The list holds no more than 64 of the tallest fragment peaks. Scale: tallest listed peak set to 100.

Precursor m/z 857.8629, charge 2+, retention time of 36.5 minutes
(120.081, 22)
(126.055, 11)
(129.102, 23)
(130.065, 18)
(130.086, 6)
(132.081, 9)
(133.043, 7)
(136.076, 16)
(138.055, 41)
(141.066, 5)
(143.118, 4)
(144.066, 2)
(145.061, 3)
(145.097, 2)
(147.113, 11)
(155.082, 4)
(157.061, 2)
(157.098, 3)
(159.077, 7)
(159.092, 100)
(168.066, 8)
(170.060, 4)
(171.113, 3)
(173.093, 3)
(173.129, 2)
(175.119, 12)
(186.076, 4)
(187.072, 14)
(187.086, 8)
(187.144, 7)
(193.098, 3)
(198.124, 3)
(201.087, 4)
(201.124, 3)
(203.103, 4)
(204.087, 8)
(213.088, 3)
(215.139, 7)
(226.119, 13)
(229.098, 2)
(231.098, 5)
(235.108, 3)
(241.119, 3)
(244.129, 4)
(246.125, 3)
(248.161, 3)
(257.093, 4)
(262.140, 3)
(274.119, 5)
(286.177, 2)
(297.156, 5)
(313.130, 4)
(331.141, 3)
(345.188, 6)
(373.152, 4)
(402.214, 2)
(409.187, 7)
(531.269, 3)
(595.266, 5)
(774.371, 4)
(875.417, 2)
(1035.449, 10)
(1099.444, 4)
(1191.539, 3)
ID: GEWSGVC(+57.02)TGWWSM(+15.99)R (90%)
Mass error: +4.9 ppm; Explained intensity: 42%; Bond coverage: 6 of 13; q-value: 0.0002; Observed mass: 1713.711 Da; Order taken from the database: G1-E2, S4-V6, C7-W10, S12-M13
Marked peaks:
(120.081, 22) "n/a"
(126.055, 11) "n/a"
(129.102, 23) "n/a"
(130.065, 18) "n/a"
(130.086, 6) "n/a"
(132.081, 9) "n/a"
(133.043, 7) "imm(C(cam))"
(136.076, 16) "n/a"
(138.055, 41) "n/a"
(141.066, 5) "n/a"
(143.118, 4) "n/a"
(144.066, 2) "n/a"
(145.061, 3) "n/a"
(145.097, 2) "n/a"
(147.113, 11) "n/a"
(155.082, 4) "n/a"
(157.061, 2) "n/a"
(157.098, 3) "n/a"
(159.077, 7) "a2"
(159.092, 100) "imm(W)"
(168.066, 8) "n/a"
(170.060, 4) "n/a"
(171.113, 3) "n/a"
(173.093, 3) "n/a"
(173.129, 2) "n/a"
(175.119, 12) "y1"
(186.076, 4) "n/a"
(187.072, 14) "b2"
(187.086, 8) "n/a"
(187.144, 7) "n/a"
(193.098, 3) "n/a"
(198.124, 3) "n/a"
(201.087, 4) "n/a"
(201.124, 3) "n/a"
(203.103, 4) "n/a"
(204.087, 8) "n/a"
(213.088, 3) "n/a"
(215.139, 7) "n/a"
(226.119, 13) "internal SGV-H2O"
(229.098, 2) "n/a"
(231.098, 5) "n/a"
(235.108, 3) "n/a"
(241.119, 3) "n/a"
(244.129, 4) "internal SGV"
(246.125, 3) "n/a"
(248.161, 3) "n/a"
(257.093, 4) "n/a"
(262.140, 3) "n/a"
(274.119, 5) "n/a"
(286.177, 2) "n/a"
(297.156, 5) "n/a"
(313.130, 4) "internal WSG-H2O"
(331.141, 3) "internal WSG"
(345.188, 6) "y3-CH4SO"
(373.152, 4) "b3"
(402.214, 2) "n/a"
(409.187, 7) "y3"
(531.269, 3) "y4-CH4SO"
(595.266, 5) "y4"
(774.371, 4) "y6-CH4SO"
(875.417, 2) "y7-CH4SO"
(1035.449, 10) "y8-CH4SO"
(1099.444, 4) "y8"
(1191.539, 3) "y10-CH4SO"

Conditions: The protease here was trypsin. Acquisition: HCD on Q Exactive.